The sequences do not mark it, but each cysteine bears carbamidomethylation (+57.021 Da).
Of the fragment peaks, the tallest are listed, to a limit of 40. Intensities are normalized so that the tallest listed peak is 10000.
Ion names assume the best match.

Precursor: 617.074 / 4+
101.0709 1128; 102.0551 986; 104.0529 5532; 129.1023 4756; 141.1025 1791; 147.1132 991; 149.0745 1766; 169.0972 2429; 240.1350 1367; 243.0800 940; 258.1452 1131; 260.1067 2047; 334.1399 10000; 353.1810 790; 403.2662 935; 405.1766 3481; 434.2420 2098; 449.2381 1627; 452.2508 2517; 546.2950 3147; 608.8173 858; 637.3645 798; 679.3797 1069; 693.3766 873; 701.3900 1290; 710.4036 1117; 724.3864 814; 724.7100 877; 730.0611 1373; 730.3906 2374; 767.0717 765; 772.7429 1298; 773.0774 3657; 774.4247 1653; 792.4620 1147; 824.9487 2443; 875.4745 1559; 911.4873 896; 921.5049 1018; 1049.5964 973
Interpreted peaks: 101.0709 Q immonium, 102.0551 E immonium, 104.0529 M immonium, 129.1023 y1-H2O, 147.1132 y1, 243.0800 b2-NH3, 258.1452 y2-NH3, 260.1067 b2, 403.2662 y3, 452.2508 y7-H2O++, 637.3645 y10-NH3++, 679.3797 y5, 693.3766 y17+++, 701.3900 y11-NH3++, 774.4247 y12++, 792.4620 y6, 824.9487 y13++, 875.4745 y14++, 921.5049 y7, 1049.5964 y8
Suggested sequence: MQQKEATTEQQLKELFEKQK (firm)
Modified residues: none; Elemental formula: C106H177N29O36S; Calculated monoisotopic mass: 2464.2632 Da; Bond coverage: 11 of 19; Protein: Betaine--homocysteine S-methyltransferase 1 (BHMT, Q93088); Residues: 383-402; Organism: Homo sapiens; Observed mass: 2464.267 Da; Residues the ladder does not order: M1-Q2, K4-A6, E9-L12, F16-E17, K18-Q19

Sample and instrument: The sample comes from Homo sapiens. Fragmentation method: HCD.